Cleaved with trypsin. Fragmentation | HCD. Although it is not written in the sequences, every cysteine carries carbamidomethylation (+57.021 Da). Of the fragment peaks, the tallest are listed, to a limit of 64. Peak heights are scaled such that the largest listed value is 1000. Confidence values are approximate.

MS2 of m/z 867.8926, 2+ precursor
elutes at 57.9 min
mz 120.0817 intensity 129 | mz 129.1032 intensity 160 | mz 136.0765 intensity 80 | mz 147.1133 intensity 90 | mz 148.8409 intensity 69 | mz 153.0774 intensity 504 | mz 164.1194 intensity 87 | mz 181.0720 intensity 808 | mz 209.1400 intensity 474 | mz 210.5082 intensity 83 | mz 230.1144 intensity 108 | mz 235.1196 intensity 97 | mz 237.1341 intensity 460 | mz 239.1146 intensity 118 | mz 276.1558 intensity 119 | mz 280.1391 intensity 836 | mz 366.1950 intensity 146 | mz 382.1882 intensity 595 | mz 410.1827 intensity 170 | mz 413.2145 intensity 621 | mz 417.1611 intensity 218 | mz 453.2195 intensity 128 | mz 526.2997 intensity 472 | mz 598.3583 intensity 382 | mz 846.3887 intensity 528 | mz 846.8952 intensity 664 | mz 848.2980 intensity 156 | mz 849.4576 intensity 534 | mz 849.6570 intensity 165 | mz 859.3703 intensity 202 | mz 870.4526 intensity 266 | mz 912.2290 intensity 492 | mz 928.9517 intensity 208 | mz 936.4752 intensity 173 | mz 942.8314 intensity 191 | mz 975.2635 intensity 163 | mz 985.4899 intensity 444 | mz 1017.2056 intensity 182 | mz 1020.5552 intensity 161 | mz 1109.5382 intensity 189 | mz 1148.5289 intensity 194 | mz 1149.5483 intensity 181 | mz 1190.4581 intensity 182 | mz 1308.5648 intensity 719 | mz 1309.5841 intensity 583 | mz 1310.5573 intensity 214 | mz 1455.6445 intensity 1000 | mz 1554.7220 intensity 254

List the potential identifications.
(carb)-HVFCYDCAILHEK (0.99)

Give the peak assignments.
147.11	y(1)+
276.16	y(2)+
413.21	y(3)+
526.30	y(4)+
870.45	y(7)+
985.49	y(8)+
1308.56	y(10)+
1455.64	y(11)+
1554.72	y(12)+
181.07	b(1)+
280.14	b(2)+
129.10	y(1)-H2O+
153.08	a(1)+
859.37	precursor-NH3++
120.08	immonium F
136.08	immonium Y

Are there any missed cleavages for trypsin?
Missed cleavages: none.

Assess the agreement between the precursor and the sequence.
A theoretical m/z of 867.8900 puts the error at +3.0 ppm.

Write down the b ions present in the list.
b1 and b2.

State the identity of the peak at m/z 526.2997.
Ion: y(4)+. m/z: 526.2997. Corresponds to the last 4 residues (LHEK), charge 1+.